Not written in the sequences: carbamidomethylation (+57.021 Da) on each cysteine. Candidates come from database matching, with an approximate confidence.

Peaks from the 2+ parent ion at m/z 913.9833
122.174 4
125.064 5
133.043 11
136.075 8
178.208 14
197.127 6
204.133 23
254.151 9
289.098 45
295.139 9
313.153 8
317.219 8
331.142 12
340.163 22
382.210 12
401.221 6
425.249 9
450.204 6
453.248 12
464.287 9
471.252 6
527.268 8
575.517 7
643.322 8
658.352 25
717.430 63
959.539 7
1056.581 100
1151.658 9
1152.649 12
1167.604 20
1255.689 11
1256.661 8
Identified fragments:
* 133.043 = C(cam) immonium
* 204.133 = y2
* 254.151 = PGV internal
* 289.098 = CQ internal
* 317.219 = y3
* 331.142 = b3
* 340.163 = QPN internal
* 382.210 = QPGV internal
* 401.221 = PGVF internal
* 464.287 = y4
* 643.322 = b6
* 717.430 = y7
* 959.539 = y9
* 1056.581 = y10
* 1167.604 = y11-17
* 1255.689 = y12
Peptide: GLCQLAQPNQPGVFIGK
Match probability: 99%
Alternative assignments: none found
Modifications: only the fixed ones
Chemical formula: C81H131N23O23S
Calculated mass: 1825.9509 Da
Intensity explained: 70%
Bond coverage: 9 of 16
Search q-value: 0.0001
Neutral mass: 1825.952 Da
Residues the ladder does not order: G1-C3, Q4-L5, N9-Q10, P11-V13, G16-K17

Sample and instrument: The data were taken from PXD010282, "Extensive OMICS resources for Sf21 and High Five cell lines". Organisms in this study: Spodoptera frugiperda and Trichoplusia ni. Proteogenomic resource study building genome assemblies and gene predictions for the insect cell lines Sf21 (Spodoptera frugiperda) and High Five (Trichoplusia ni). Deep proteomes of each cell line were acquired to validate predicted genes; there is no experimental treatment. Recorded for this sample: strain: High Five; material: cells; extract: tryptic peptides, high pH reversed-phase prefractionated; method: MaxQuant Andromeda peak list, HCD FTMS. The protein sample was treated with trypsin for digestion. These are deconvoluted peaks, so an ion of higher charge, the precursor included, can appear at its 1+ m/z.